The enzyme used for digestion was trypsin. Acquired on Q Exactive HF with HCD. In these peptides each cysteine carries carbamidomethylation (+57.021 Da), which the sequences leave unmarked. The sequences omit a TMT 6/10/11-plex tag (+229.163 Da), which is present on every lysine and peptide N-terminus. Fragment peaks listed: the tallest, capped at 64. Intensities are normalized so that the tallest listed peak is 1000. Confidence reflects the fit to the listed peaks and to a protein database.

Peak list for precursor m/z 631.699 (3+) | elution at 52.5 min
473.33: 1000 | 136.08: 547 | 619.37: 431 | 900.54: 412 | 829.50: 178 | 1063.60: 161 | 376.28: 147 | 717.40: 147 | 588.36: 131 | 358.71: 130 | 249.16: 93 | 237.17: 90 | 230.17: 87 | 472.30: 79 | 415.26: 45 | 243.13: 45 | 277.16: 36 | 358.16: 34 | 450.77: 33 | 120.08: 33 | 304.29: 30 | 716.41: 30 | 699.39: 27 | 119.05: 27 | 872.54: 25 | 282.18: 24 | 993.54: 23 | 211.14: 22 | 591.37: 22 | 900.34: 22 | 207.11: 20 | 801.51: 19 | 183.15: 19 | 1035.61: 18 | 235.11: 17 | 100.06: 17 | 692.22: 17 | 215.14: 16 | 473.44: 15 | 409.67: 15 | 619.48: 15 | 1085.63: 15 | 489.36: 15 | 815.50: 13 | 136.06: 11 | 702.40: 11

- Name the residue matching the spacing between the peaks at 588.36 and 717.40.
  For a gap of 129.04, the match is glutamate (E), with residue mass 129.04.

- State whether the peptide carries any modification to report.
  No, none.

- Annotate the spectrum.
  {"376.28": "y1", "473.33": "y2", "237.17": "y2++", "588.36": "y3", "717.40": "y4", "993.54": "y6", "472.30": "b2", "619.37": "b3", "716.41": "b4", "829.50": "b5", "900.54": "b6", "1063.60": "b7", "699.39": "y4-H2O", "702.40": "y10-H2O++", "591.37": "a3", "801.51": "a5", "872.54": "a6", "1035.61": "a7", "183.15": "int(PL-CO)", "207.11": "int(AY-CO)", "211.14": "int(PL)", "215.14": "int(IE-CO)", "235.11": "int(AY)", "243.13": "int(IE)", "249.16": "int(YI-CO)", "277.16": "int(YI)", "282.18": "int(PLA)", "358.16": "int(IED)", "120.08": "Imm-F", "136.08": "Imm-Y", "230.17": "intact tag"}

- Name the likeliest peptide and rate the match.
  1. ELFPLAYIEDPK: very high, 99%